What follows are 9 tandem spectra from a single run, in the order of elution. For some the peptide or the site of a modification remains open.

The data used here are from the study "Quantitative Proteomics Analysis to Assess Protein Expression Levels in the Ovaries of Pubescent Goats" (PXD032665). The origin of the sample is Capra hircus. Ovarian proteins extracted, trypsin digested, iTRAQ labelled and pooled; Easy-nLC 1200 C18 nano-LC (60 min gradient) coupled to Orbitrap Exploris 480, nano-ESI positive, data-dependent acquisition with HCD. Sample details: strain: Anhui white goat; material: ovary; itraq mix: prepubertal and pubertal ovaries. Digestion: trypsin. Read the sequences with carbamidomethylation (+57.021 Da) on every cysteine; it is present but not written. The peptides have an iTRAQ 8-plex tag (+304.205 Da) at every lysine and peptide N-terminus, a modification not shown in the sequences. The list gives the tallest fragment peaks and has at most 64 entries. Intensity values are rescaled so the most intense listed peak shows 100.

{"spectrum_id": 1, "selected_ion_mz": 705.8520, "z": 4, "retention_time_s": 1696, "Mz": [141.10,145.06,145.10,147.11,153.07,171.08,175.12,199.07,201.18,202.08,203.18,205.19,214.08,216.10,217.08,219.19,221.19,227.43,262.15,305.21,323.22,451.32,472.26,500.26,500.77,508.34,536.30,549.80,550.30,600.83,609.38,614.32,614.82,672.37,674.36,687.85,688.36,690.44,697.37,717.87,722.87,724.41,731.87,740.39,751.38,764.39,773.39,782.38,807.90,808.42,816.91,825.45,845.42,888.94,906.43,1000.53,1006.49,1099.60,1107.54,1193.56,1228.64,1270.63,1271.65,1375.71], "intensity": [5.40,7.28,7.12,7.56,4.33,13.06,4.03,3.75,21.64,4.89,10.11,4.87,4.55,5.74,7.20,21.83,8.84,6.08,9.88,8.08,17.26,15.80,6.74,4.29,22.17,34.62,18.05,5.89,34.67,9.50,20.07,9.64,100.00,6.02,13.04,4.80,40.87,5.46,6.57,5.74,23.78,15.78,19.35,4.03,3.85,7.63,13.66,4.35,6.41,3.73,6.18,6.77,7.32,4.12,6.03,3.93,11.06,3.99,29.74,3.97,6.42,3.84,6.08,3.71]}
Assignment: unidentified
Observed mass: 2819.379 Da

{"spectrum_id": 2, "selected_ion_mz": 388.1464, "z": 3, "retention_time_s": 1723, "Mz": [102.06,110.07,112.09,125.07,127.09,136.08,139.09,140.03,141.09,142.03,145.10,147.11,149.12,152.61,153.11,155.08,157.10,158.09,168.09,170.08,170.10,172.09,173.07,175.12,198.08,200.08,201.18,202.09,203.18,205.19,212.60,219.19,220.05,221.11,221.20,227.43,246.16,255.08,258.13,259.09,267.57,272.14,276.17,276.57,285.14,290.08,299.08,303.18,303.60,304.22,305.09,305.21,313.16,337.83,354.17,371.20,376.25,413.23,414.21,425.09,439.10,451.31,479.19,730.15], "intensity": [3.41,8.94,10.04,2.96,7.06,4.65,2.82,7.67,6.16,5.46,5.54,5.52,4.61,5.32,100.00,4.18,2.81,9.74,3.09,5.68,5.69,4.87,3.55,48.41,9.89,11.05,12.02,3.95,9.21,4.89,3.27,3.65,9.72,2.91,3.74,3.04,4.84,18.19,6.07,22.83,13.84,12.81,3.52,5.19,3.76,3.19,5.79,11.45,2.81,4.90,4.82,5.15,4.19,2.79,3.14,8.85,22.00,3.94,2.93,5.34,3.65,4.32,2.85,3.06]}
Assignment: unidentified
Observed mass: 1161.417 Da

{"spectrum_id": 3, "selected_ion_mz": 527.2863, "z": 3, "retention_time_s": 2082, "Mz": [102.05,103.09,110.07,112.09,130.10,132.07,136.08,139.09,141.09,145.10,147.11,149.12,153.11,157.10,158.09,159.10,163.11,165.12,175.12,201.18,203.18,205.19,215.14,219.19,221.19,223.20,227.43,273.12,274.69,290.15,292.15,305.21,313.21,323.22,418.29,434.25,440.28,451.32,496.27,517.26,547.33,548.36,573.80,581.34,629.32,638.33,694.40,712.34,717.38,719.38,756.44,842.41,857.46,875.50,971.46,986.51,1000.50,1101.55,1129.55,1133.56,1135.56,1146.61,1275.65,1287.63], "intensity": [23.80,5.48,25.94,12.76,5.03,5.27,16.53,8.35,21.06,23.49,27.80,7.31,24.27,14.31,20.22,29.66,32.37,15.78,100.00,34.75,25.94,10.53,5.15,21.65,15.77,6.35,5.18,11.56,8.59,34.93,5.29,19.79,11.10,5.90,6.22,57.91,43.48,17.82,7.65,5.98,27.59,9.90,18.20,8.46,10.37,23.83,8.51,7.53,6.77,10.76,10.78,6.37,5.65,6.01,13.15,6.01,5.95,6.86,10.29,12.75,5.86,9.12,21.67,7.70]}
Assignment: no peptide assigned
Observed mass: 1578.837 Da

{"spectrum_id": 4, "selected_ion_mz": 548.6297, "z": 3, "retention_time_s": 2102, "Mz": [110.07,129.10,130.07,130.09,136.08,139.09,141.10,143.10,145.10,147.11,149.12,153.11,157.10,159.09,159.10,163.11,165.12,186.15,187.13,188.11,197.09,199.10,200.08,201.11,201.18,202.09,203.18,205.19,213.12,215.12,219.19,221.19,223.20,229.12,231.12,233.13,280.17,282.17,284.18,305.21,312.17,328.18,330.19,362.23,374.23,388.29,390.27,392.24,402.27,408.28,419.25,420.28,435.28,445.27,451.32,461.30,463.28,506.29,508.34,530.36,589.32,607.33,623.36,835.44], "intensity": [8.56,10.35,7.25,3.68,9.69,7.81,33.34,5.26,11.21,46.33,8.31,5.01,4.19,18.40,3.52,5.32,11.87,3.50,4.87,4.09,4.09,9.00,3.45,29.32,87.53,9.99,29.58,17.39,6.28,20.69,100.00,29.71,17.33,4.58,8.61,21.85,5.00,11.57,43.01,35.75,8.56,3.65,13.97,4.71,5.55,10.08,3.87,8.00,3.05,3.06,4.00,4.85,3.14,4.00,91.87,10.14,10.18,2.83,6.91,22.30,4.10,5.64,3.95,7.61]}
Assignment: GGSTLDWDGK (highly likely, 95%)
Error: -6.3 ppm; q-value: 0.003; Observed mass: 1642.867 Da
Ions assigned:
- imm(W), 159.09
- whole tag, 305.21
- b1, 362.23
- b2, 419.25
- y1, 451.32
- b3, 506.29
- y2, 508.34
- b4-H2O, 589.32
- b4, 607.33
- y3, 623.36
- b6, 835.44

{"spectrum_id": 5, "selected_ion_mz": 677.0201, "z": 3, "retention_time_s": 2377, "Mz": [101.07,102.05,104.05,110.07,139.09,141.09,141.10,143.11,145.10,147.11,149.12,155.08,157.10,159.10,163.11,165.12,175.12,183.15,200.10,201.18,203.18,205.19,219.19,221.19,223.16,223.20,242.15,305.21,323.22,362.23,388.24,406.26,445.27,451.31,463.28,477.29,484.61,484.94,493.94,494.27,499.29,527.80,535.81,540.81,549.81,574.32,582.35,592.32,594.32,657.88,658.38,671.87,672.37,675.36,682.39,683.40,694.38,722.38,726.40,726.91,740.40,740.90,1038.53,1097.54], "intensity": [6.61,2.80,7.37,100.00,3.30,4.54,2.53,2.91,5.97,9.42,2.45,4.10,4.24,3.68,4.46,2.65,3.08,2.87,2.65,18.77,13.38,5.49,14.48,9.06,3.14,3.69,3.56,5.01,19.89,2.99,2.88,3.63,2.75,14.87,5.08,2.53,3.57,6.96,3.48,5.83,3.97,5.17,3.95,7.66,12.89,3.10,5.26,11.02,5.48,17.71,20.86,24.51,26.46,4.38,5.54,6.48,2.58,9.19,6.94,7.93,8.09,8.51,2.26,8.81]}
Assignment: GTMQPLPGTCPAPEIR (more likely than not, 80%)
Observed mass: 2028.038 Da
Ions assigned:
- imm(Q), 101.07
- imm(E), 102.05
- imm(M), 104.05
- y1, 175.12
- whole tag, 305.21
- b1, 362.23
- b2-H2O, 445.27
- b2, 463.28
- b3, 594.32
- y6, 682.39
- a4, 694.38
- b4, 722.38
- y10, 1097.54

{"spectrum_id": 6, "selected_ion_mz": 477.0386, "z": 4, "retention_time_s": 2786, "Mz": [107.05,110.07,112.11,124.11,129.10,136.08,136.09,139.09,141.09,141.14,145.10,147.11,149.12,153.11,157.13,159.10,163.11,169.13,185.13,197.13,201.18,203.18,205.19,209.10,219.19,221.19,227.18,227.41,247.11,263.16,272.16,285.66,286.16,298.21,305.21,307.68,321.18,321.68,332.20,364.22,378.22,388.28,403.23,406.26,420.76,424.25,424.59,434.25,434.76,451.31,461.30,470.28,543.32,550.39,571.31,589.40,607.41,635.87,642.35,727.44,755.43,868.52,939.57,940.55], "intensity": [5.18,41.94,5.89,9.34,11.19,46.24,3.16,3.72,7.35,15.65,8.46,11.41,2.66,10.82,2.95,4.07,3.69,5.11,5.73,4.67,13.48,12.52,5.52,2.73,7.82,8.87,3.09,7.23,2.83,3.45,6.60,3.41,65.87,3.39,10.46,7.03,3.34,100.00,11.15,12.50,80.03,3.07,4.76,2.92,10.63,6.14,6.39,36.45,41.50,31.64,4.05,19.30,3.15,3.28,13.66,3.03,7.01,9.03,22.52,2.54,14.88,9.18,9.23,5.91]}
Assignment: no confident match
Observed mass: 1904.125 Da

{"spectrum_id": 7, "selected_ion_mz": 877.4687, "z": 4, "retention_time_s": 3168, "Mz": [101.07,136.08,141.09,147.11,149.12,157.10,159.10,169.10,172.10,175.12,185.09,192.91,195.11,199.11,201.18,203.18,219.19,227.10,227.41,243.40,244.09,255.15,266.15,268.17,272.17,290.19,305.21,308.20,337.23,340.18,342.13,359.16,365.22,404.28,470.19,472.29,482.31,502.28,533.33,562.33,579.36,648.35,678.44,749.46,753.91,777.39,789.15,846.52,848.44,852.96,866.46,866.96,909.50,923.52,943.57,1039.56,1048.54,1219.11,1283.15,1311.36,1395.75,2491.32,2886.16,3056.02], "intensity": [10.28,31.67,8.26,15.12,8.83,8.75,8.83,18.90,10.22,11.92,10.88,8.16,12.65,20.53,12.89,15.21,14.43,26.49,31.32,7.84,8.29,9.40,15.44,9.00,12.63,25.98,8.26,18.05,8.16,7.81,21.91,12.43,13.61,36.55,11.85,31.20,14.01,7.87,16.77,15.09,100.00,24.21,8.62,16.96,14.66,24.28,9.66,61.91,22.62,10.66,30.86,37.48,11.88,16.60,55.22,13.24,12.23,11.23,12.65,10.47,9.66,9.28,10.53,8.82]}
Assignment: VEDEAPPRPPLPELYSPEDQPPAVPPLPR (almost certain, 99%)
Error: +1.6 ppm; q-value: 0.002; Observed mass: 3505.846 Da
Ions assigned:
- imm(Q), 101.07
- imm(Y), 136.08
- int SP-CO, 157.10
- int AP, 169.10
- y1, 175.12
- int SP, 185.09
- int PP, 195.11
- int PE-CO, 199.11
- int PE, 227.10
- int DQ, 244.09
- y2-NH3, 255.15
- int APP, 266.15
- int PAV, 268.17
- y2, 272.17
- y5++, 290.19
- whole tag, 305.21
- int PPL, 308.20
- int PED, 342.13
- int PPAV, 365.22
- b1, 404.28
- int PEDQ, 470.19
- y9++, 472.29
- y4, 482.31
- b2, 533.33
- y5-NH3, 562.33
- y5, 579.36
- b3, 648.35
- y6, 678.44
- y7, 749.46
- b4, 777.39
- y8, 846.52
- b5, 848.44
- b13++, 866.46
- b13++ isotope, 866.96
- y9, 943.57
- y13-NH3, 1395.75

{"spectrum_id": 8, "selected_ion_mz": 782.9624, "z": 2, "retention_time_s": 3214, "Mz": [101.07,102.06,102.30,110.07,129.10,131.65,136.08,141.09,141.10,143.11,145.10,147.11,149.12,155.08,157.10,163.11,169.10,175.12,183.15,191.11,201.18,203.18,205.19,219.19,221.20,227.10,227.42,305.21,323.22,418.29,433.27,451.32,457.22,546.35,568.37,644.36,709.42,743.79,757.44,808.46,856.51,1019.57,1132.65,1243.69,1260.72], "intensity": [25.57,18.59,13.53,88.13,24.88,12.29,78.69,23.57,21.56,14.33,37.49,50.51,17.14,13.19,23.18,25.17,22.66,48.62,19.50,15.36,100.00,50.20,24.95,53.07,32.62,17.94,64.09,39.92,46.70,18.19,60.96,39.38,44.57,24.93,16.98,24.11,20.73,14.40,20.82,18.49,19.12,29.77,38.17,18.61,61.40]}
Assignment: QLYVLGLPAMR (highly likely, 90%)
Error: -0.7 ppm; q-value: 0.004; Observed mass: 1563.910 Da
Ions assigned:
- imm(Q), 101.07
- imm(Y), 136.08
- y1, 175.12
- whole tag, 305.21
- b1, 433.27
- y4-NH3, 457.22
- b2, 546.35
- y6, 644.36
- b3, 709.42
- y7, 757.44
- y8, 856.51
- y9, 1019.57
- y10, 1132.65

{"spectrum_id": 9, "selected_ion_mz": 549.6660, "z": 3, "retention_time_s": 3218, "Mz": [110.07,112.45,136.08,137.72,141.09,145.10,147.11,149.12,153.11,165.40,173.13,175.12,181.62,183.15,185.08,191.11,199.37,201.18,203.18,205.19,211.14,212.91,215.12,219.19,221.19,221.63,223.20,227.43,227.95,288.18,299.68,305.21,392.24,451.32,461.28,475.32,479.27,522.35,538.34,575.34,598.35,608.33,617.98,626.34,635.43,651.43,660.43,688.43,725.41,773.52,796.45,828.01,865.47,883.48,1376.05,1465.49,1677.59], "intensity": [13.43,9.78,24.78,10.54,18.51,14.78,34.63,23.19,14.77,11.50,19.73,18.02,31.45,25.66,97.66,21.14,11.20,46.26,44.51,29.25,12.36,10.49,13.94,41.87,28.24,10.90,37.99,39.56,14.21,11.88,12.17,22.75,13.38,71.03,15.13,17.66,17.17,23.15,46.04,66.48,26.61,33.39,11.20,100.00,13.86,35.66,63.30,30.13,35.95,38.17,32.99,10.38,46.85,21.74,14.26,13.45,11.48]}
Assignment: SSFVASILSK (almost certain, 99%)
Error: -6.2 ppm; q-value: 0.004; Observed mass: 1645.976 Da
Ions assigned:
- whole tag, 305.21
- b1, 392.24
- y1, 451.32
- b2, 479.27
- y2, 538.34
- a3, 598.35
- b3-H2O, 608.33
- b3, 626.34
- y3, 651.43
- b4, 725.41
- b5, 796.45
- b6-H2O, 865.47
- b6, 883.48